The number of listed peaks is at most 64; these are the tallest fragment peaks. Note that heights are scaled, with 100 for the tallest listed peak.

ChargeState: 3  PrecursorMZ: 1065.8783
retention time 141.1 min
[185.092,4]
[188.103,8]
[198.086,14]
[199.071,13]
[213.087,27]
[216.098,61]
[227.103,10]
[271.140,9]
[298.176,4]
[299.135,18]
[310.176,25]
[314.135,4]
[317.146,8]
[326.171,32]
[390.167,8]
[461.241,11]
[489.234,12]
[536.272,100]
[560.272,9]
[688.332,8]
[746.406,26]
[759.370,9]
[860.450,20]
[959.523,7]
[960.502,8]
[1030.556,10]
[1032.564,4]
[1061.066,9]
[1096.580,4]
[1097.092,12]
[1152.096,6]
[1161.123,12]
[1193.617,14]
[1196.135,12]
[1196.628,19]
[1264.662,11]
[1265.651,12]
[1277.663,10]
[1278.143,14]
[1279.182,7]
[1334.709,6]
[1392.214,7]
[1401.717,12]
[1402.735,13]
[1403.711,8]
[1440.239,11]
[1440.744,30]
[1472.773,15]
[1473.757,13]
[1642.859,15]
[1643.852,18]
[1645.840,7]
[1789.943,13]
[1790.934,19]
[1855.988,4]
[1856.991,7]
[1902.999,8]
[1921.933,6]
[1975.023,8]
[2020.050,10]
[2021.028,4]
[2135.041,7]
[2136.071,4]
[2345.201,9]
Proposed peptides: {"NTTPDLYAQAFALFGLAHAYAVNPLPEYK": "99%"}
Modifications: none
Formula: C151H219N35O42
Monoisotopic mass: 3194.6077 Da
Bonds covered: 19 of 28
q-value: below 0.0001
Protein: Mannose-6-phosphate isomerase (manA, Q6MJ64)
Organism: Bdellovibrio bacteriovorus
Fragment annotation:
[185.092,4] int PD-CO
[188.103,8] a(2)
[198.086,14] b(2)-H2O
[199.071,13] b(2)-NH3
[213.087,27] int PD
[216.098,61] b(2)
[227.103,10] int PE
[271.140,9] int AQA
[298.176,4] ?
[299.135,18] b(3)-H2O
[310.176,25] y(2)
[314.135,4] int TPD
[317.146,8] b(3)
[326.171,32] int PDL
[390.167,8] int PEY
[461.241,11] ?
[489.234,12] int PDLY
[536.272,100] y(4)
[560.272,9] int PDLYA
[688.332,8] int PDLYAQ
[746.406,26] y(6)
[759.370,9] ?
[860.450,20] y(7)
[959.523,7] y(8)
[960.502,8] y(26)^3
[1030.556,10] y(9)
[1032.564,4] ?
[1061.066,9] y(19)^2
[1096.580,4] y(20)^2
[1097.092,12] ?
[1152.096,6] y(21)-NH3^2
[1161.123,12] ?
[1193.617,14] y(10)
[1196.135,12] y(22)^2
[1196.628,19] y(22)^2 isotope
[1264.662,11] y(11)
[1265.651,12] ?
[1277.663,10] y(23)^2
[1278.143,14] ?
[1279.182,7] ?
[1334.709,6] ?
[1392.214,7] ?
[1401.717,12] y(12)
[1402.735,13] ?
[1403.711,8] ?
[1440.239,11] y(26)^2
[1440.744,30] y(26)^2 isotope
[1472.773,15] y(13)
[1473.757,13] ?
[1642.859,15] y(15)
[1643.852,18] y(15) isotope
[1645.840,7] ?
[1789.943,13] y(16)
[1790.934,19] y(16) isotope
[1855.988,4] ?
[1856.991,7] ?
[1902.999,8] y(17)
[1921.933,6] ?
[1975.023,8] ?
[2020.050,10] ?
[2021.028,4] ?
[2135.041,7] ?
[2136.071,4] ?
[2345.201,9] ?

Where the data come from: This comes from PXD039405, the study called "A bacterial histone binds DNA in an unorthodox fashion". The protease here was trypsin. Peptides were fragmented with HCD.